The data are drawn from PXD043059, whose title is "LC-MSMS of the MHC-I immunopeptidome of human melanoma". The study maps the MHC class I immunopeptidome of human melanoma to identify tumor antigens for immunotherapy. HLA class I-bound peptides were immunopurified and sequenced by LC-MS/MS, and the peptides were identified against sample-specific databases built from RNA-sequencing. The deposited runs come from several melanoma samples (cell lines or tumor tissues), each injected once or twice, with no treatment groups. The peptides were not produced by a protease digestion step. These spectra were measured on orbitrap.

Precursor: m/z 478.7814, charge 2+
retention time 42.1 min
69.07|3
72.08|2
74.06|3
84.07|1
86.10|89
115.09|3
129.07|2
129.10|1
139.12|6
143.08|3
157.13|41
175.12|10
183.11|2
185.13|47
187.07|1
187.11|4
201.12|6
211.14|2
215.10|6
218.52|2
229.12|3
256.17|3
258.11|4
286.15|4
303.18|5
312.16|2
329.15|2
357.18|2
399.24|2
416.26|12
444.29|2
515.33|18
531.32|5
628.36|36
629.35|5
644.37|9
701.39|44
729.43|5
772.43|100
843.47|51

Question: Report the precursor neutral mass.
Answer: With 1.00728 as the proton mass, (m/z − 1.00728) × 2 = 955.548 Da.

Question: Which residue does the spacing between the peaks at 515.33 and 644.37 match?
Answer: Gap of 129.04 observed, consistent with residue mass 129.04 for glutamate (E).

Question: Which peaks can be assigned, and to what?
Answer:
72.08,V immonium
86.10,L/I immonium
115.09,int AA-CO
129.07,int AG
143.08,int AA
157.13,a2
175.12,y1
185.13,b2
187.07,int GE
201.12,int EV-CO
229.12,int EV
256.17,b3
258.11,int AGE
286.15,y2-NH3
303.18,y2
329.15,int AAGE
357.18,int AGEV
399.24,y3-NH3
416.26,y3
515.33,y4
644.37,y5
701.39,y6
772.43,y7
843.47,y8

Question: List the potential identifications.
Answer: IAAGEVIQR
Confidence in the match: almost certain

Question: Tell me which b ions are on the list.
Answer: b2 and b3.